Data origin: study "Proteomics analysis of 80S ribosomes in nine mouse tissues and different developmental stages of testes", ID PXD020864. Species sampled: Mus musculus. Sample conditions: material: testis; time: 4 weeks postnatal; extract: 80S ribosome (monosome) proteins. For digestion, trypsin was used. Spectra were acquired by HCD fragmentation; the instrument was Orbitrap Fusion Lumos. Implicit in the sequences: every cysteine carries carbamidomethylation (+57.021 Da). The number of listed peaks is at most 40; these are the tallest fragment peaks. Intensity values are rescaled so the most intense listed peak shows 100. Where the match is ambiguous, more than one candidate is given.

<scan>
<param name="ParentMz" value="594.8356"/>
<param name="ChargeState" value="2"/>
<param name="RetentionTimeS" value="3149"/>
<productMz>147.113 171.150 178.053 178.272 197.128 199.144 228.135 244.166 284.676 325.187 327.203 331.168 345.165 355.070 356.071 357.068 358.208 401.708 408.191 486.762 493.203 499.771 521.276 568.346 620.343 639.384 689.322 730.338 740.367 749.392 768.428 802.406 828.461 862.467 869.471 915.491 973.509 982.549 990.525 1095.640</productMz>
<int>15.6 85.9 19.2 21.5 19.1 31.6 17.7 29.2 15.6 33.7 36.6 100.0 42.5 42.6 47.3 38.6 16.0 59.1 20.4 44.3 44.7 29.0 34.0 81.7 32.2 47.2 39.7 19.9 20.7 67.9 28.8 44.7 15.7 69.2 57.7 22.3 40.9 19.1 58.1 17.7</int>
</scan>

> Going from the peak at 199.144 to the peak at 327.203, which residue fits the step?
Spacing 128.059 -> glutamine (Q), residue mass 128.059.

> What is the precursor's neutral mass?
It comes to 1187.657 Da, via (m/z − 1.00728) × 2.

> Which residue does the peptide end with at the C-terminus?
That is lysine (K).

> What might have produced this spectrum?
VVQLEVLCTK
Posterior probability: 99%

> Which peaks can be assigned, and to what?
- 147.113: y_1
- 171.150: a_2
- 199.144: b_2
- 327.203: b_3
- 408.191: y_3
- 486.762: y_8-H2O(2+)
- 521.276: y_4
- 620.343: y_5
- 749.392: y_6
- 862.467: y_7
- 973.509: y_8-NH3
- 990.525: y_8